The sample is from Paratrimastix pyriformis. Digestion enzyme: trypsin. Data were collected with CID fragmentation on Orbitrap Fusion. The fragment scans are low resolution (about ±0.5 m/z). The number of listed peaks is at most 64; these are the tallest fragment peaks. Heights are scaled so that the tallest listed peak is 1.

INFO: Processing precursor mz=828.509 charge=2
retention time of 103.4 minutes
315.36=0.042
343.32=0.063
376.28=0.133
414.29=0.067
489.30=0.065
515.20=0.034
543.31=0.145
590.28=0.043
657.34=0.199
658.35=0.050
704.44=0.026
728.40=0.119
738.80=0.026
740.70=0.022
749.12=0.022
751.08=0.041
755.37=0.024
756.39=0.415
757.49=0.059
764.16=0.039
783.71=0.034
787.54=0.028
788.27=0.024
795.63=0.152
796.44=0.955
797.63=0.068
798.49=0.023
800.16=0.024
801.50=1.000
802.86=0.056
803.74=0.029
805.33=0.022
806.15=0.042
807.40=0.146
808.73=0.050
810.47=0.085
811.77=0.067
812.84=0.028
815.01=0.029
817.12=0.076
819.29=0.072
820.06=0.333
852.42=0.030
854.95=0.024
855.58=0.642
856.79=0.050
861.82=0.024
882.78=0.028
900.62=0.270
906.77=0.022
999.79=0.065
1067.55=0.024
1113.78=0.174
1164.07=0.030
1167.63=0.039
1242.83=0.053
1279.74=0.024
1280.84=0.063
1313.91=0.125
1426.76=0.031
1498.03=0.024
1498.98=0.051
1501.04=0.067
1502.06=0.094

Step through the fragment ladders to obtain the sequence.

The precursor at m/z 828.509, charge 2+, has a neutral mass of 1655.003 Da.

Reading from the C-terminal end, the y series starts at water plus a proton (19.018):
y1 376.28: +357.26 = K(+229.16)
y2 489.30: +113.02 = L/I
y3 590.28: +100.98 = T
y4 704.44: +114.16 = N
y5 801.50: +97.06 = P
y6 900.62: +99.12 = V
y7 999.79: +99.17 = V
y8 1113.78: +113.99 = N
y9 1242.83: +129.05 = E
y10 1313.91: +71.08 = A
Difference between MH+ and the last y ion: 342.10 = L/I with the terminal +229.16

Reading from the N-terminal end, the b series starts at a proton (1.007):
b1 343.32: +342.31 = L/I with the terminal +229.16
b2 414.29: +70.97 = A
b3 543.31: +129.02 = E
b4 657.34: +114.03 = N
b5 756.39: +99.05 = V
b6 855.58: +99.19 = V
b? 1167.63: +312.05 = possibly R + R
b? 1280.84: +113.21 = L/I
Subtracting water and the last b ion from MH+: 357.16 = K(+229.16)

The spectrum is assigned to [TMT6plex]-LAENVVPNTLK[TMT6plex], calculated mass 1655.002 Da. The steps do not tell L from I, so the letters chosen there are not shown by the ladders.

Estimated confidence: confident
Labelled peaks:
315.36	a1+
343.32	b1+
376.28	y1+
414.29	b2+
489.30	y2+
515.20	a3+
543.31	b3+
590.28	y3+
657.34	b4+
658.35	b4+ 13C
704.44	y4+
728.40	a5+
756.39	b5+
757.49	b5+ 13C
801.50	y5+
855.58	b6+
900.62	y6+
999.79	y7+
1113.78	y8+
1167.63	b9+
1242.83	y9+
1280.84	b10+
1313.91	y10+